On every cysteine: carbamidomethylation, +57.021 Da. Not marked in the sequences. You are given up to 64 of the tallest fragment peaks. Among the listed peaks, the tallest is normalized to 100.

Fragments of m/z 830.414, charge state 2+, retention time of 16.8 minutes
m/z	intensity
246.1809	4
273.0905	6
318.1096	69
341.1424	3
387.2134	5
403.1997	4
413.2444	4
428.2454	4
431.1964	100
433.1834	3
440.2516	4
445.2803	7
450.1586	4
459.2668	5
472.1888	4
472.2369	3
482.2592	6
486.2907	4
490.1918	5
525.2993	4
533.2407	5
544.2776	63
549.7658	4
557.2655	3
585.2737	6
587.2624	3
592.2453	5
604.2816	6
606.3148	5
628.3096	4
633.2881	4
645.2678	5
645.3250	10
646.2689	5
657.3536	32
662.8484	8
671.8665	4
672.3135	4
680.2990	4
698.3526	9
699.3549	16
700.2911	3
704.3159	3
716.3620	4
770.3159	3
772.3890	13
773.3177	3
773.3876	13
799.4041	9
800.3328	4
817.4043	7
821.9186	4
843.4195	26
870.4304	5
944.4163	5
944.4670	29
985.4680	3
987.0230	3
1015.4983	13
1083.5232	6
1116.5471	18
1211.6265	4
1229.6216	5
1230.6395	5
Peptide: DAMIITATADPDQAVK (99%)
Modifications: none
Chemical formula: C70H118N18O26S
Matched intensity: 74%
Organism: Akkermansia muciniphila
Order not fixed by the main ion series: D1-M3, P11-D12, Q13-A14, V15-K16
Peak identities:
431.1964	b4
318.1096	b3
544.2776	b5
657.3536	y6
944.4670	y9
843.4195	y8
1116.5471	y11
773.3876	y7+i
772.3890	y7
1015.4983	y10
645.3250	b6
698.3526	b7-H2O
799.4041	b8-H2O
662.8484	y13-H2O(2+)
817.4043	b8
445.2803	y4
870.4304	b9-H2O
1229.6216	y12
606.3148	y12-H2O(2+)
549.7658	y11-H2O(2+)
403.1997	a4
671.8665	y13(2+)
246.1809	y2
1211.6265	y12-H2O
428.2454	y4-NH3
716.3620	b7
985.4680	b10-H2O
341.1424	internal PDQ

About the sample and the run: This sample is of Akkermansia muciniphila ATCC BAA-835 origin. The study asks how glycans shape growth and protein expression of Akkermansia muciniphila, Bifidobacterium breve and Bifidobacterium longum in monoculture and pairwise co-culture. Cultures were grown anaerobically for 24 h in BHI base medium alone or with glucose + N-acetylglucosamine, mucin or arabinoxylan, with three biological replicates each, and analysed by label-free proteomics. Recorded for this sample: strain: ATCC BAA-835; treatment: monoculture; medium: BHI base medium; material: cell pellet; time: 24 h. Enzyme used for proteolysis: trypsin. The instrument used was timsTOF Pro.